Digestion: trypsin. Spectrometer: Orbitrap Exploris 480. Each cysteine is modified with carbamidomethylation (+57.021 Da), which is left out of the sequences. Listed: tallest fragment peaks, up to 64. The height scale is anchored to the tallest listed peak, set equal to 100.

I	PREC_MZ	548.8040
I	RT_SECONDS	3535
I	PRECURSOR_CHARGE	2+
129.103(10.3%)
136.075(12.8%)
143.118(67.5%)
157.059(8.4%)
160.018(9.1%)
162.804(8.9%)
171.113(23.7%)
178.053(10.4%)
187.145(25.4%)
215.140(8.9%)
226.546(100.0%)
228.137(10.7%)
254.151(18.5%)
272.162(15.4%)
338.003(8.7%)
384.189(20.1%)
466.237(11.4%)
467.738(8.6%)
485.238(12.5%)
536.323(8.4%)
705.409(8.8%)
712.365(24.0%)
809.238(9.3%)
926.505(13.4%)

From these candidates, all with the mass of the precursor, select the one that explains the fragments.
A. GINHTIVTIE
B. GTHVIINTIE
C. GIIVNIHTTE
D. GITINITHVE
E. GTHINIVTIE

D, peptide GITINITHVE.

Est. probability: 0.99
Annotated peaks:
mz,ion
384.189,y3
485.238,y4
712.365,y6
926.505,y8
171.113,b2
272.162,b3
254.151,b3-H2O
143.118,a2
187.145,IT-CO internal
215.140,IT internal
228.137,IN internal